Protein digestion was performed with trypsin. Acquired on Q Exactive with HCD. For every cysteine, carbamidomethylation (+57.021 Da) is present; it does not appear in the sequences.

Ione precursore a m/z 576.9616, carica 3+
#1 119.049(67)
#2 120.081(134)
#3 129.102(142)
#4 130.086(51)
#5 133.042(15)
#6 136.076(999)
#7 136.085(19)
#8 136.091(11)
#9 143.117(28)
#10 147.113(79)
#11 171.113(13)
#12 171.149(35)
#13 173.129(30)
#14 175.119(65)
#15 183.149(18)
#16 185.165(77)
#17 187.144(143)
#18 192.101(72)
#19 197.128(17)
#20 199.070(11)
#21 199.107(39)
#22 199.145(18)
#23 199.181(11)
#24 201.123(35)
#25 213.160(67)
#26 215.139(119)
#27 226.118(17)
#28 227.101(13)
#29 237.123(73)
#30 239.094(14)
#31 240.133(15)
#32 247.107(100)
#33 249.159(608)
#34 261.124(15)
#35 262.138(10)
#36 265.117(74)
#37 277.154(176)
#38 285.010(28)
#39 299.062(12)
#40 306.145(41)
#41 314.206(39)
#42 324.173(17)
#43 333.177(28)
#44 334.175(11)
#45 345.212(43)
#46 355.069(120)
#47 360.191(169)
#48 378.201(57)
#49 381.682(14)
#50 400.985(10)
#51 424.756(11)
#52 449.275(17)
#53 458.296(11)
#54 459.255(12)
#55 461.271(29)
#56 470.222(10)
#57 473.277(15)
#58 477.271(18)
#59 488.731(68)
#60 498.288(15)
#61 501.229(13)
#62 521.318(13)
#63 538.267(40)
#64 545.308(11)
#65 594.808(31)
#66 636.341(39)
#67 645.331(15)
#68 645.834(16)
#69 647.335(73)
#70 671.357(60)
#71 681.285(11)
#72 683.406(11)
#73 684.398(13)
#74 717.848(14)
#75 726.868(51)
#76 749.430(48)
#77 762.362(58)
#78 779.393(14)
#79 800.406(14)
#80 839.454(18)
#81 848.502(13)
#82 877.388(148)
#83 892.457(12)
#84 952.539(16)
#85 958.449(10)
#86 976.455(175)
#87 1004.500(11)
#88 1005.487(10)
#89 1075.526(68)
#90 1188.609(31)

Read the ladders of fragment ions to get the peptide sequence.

Precursor (3+) at m/z 576.9616: neutral mass 1727.863 Da.

From the C-terminus, the y series, with water plus one proton (19.018) as its origin:
y1 147.113: +128.095 = K
y2 262.138: +115.025 = D
y3 333.177: +71.039 = A
y4 461.271: +128.094 = K
y ion 647.335: +186.064 = possibly W, or A + D, or E + G
y ion 762.362: +115.027 = D
y ion 877.388: +115.026 = D
y ion 976.455: +99.067 = V
y ion 1075.526: +99.071 = V
y ion 1188.609: +113.083 = L/I
Delta (MH+ - last y): 540.26 = unidentified residues

Sequence with mass gaps: [gap 540.26]LVVDD[gap 186.064]KADK. L is written for L/I.

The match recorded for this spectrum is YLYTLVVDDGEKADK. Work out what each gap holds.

YLYT accounts for the 540.26 gap (calc. 540.258).
GE accounts for the 186.064 gap (calc. 186.064).
Its calculated mass is 1727.862 Da, and the precursor gives 1727.863.

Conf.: confident, 99%
Matched peaks:
136.076  imm Y
249.159  a2
277.154  b2
976.455  y9
360.191  int LYT-H2O
877.388  y8
187.144  int TL-CO
129.102  y1-H2O
215.139  int TL
247.107  int YT-H2O
147.113  y1
185.165  int LV-CO
265.117  int YT
647.335  y6
237.123  int YT-CO
488.731  y9 2+
1075.526  y10
213.160  int LV
762.362  y7
378.201  int LYT
130.086  y1-NH3
726.868  y13 2+
538.267  y10 2+
314.206  int TLV
636.341  b5-H2O
171.149  int VV-CO
1188.609  y11
594.808  y11 2+
461.271  y4
333.177  y3
199.145  int VV
477.271  int YTLV
197.128  int TL-H2O
324.173  y6 2+
645.834  y12 2+ isotope
645.331  y12 2+
381.682  y7 2+
958.449  y9-H2O
262.138  y2